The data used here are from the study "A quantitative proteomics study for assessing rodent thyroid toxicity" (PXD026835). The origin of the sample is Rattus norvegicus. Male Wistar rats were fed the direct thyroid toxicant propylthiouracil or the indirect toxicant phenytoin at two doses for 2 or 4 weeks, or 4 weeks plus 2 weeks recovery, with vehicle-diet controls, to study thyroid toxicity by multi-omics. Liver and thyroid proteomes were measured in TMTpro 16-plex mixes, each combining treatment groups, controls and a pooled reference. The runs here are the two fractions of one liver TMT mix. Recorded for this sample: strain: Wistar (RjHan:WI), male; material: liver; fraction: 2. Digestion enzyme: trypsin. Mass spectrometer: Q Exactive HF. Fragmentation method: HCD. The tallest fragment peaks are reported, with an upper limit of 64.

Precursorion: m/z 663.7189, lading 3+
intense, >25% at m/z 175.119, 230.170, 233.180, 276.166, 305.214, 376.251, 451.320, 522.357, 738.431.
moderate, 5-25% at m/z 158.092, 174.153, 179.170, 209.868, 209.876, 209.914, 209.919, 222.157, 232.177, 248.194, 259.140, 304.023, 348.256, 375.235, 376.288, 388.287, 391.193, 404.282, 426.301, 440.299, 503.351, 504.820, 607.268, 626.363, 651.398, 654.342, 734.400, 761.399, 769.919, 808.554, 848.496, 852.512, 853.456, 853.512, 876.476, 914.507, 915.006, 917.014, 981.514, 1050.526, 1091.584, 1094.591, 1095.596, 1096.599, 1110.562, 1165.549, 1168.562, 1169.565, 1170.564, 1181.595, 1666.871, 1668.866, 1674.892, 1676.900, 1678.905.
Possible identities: {"(+304.21)-AK(+304.21)AEQDSEAK(+304.21)": "99%"}
Modified residues: a TMTpro tag on the N-terminus, a TMTpro tag on K2 and a TMTpro tag on K10
Elemental formula: C67[13C]21H148N16[15N]6O28
Theoretical neutral mass: 1988.1360 Da
Backbone bonds with an ion: 9 of 9
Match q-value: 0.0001
Peaks accounted for: 305.21 [tag ion] | 348.26 [a1] | 376.25 [b1] | 440.30 [b3(2+)] | 451.32 [y1] | 504.82 [b4(2+)] | 522.36 [y2] | 626.36 [b6(2+)] | 651.40 [y3] | 734.40 [b8(2+)] | 738.43 [y4] | 761.40 [b9-17(2+)] | 769.92 [b9(2+)] | 808.55 [b2] | 853.46 [y5] | 981.51 [y6] | 1110.56 [y7] | 1181.60 [y8]